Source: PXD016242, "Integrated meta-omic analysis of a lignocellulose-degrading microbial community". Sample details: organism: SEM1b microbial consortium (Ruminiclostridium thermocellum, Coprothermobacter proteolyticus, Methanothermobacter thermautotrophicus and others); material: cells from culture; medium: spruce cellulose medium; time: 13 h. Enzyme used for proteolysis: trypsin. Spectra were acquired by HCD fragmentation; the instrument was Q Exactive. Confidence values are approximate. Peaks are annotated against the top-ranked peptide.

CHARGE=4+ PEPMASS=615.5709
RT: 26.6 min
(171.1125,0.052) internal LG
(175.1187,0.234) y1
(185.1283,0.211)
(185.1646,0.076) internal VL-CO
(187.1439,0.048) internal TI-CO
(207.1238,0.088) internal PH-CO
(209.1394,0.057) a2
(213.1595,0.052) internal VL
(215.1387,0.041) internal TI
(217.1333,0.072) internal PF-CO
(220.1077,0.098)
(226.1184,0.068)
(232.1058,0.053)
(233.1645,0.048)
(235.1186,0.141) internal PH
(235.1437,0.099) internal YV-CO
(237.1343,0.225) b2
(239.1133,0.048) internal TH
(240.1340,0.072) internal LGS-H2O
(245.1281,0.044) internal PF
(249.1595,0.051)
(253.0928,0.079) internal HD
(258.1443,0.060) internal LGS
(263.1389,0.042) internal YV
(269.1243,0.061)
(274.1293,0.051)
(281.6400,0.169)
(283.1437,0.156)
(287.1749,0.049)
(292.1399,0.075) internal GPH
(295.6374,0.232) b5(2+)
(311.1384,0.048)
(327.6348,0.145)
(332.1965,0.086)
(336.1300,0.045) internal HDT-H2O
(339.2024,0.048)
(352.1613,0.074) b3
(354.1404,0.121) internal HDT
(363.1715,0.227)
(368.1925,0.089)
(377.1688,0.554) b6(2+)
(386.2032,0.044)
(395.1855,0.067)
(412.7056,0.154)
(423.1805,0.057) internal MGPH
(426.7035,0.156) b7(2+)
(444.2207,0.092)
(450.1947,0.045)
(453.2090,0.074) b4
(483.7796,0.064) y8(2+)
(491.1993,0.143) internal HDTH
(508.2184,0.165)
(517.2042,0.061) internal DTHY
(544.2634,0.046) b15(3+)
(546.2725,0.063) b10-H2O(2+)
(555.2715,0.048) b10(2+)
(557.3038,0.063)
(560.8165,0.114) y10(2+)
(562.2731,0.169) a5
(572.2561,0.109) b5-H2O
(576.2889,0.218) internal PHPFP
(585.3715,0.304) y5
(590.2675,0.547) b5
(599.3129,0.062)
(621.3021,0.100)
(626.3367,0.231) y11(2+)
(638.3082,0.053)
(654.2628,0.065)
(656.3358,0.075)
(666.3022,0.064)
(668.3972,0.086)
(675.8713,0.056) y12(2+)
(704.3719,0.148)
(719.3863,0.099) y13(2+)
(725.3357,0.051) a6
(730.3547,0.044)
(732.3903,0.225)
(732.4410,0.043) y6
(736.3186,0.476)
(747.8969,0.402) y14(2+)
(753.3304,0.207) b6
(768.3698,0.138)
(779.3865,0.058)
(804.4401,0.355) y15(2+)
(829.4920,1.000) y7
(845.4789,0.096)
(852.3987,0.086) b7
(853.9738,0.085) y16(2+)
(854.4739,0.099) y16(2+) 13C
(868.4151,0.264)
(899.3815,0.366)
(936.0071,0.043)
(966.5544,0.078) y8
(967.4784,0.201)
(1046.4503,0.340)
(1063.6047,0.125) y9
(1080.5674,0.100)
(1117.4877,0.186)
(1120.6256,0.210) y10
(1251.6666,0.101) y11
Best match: VHDTHYVLGSVMGPHPFPTIVR
Certainty: confident
PTMs: none | Molecular formula: C113H171N31O29S | Monoisotopic mass: 2458.2580 Da | Matched intensity: 59% | Cleavages seen: 17 of 21 | Residues the ladder does not order: V1-H2, P18-V21